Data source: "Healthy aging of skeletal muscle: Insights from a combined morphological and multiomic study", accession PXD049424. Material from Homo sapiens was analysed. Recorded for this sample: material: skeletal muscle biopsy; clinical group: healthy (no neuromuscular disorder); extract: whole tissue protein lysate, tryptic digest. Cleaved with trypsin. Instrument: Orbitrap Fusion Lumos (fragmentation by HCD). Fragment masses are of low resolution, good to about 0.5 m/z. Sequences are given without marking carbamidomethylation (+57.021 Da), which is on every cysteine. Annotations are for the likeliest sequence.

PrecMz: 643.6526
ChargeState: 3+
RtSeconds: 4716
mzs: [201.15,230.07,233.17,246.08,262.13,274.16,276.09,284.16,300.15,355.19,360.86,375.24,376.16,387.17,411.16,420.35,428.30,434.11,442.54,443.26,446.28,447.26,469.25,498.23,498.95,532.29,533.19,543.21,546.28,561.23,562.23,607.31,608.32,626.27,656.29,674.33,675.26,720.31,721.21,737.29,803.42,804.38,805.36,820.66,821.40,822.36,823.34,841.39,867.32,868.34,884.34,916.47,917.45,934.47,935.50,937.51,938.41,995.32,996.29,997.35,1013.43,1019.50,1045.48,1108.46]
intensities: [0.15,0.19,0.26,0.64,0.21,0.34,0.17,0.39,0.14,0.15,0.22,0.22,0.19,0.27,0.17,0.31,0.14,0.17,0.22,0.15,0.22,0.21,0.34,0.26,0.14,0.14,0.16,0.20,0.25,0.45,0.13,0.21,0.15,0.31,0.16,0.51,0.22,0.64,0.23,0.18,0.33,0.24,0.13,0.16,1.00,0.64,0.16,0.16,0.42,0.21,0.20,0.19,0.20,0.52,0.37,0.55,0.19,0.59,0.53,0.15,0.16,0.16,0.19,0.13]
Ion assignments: none
Likeliest peptide: unassigned
Measured neutral mass: 1927.936 Da